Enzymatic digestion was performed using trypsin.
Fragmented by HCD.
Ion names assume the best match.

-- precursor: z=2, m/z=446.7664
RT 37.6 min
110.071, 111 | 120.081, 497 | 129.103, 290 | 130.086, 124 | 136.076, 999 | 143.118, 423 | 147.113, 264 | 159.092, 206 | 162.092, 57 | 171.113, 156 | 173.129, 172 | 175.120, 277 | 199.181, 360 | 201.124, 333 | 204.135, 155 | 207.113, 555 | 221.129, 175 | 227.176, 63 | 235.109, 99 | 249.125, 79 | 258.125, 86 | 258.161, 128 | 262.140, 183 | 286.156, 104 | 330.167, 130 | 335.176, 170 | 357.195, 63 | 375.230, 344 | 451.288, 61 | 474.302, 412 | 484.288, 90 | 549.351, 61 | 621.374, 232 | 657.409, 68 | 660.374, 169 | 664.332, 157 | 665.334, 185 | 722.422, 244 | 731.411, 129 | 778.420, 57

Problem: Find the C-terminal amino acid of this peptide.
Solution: R (arginine).

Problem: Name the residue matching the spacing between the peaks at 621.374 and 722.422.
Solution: Observed 101.048, residue mass 101.048, matched to threonine (T).

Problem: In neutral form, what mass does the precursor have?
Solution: The m/z less the proton mass (1.00728), all multiplied by 2, is 891.518 Da.

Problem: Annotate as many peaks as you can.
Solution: 175.120 = y1 +R | 474.302 = y4 +VTV | 621.374 = y5 +F | 722.422 = y6 +T | 171.113 = b2 +GL | 143.118 = a2 | 120.081 = imm. F

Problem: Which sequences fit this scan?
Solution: GLTFVTVR (0.99)

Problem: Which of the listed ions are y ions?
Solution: y1, y4, y5 and y6.

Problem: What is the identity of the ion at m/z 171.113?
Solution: The m/z 171.113 peak is b2, meaning the first 2 residues (GL), charge 1+.

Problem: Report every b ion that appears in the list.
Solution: b2.

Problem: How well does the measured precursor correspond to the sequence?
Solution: Theoretical m/z 446.7662; mass error +0.5 ppm.